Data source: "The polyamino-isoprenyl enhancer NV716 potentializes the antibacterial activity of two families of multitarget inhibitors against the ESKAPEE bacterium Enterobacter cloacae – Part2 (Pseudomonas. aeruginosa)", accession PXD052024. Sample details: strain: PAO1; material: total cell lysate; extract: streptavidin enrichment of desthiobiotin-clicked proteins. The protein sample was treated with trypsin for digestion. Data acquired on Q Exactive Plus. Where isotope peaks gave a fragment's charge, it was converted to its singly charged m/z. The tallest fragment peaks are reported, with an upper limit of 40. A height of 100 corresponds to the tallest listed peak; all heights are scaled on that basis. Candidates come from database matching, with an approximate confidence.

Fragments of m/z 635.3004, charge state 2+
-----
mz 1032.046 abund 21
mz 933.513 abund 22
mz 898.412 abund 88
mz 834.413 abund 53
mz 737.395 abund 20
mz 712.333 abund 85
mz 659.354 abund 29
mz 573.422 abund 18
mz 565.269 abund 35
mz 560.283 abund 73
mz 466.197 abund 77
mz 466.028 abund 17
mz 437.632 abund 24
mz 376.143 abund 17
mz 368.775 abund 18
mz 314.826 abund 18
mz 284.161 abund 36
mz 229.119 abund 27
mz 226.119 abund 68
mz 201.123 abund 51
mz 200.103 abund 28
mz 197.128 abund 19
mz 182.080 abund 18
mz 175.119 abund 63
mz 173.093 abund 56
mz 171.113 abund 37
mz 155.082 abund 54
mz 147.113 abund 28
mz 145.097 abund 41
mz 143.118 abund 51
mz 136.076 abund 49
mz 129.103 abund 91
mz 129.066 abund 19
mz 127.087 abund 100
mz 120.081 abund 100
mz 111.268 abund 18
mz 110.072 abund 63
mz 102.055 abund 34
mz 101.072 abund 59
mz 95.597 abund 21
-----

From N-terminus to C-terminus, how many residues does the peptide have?
11 residues.

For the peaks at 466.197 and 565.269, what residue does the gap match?
Delta = 99.072; match: valine (V) (residue mass 99.068).

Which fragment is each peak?
147.11 y1
466.20 y4
565.27 y5
712.33 y6
898.41 y7
173.09 b2
129.10 y1-H2O
834.41 y7-CH4SO
155.08 b2-H2O
226.12 b3-H2O
145.10 a2
101.07 immonium Q
120.08 immonium F

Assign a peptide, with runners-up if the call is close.
- ATAQWFVGM[Oxidation]DK | 0.99

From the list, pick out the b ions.
b2.

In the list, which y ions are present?
y1, y4, y5, y6 and y7.

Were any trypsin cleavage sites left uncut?
Zero missed sites.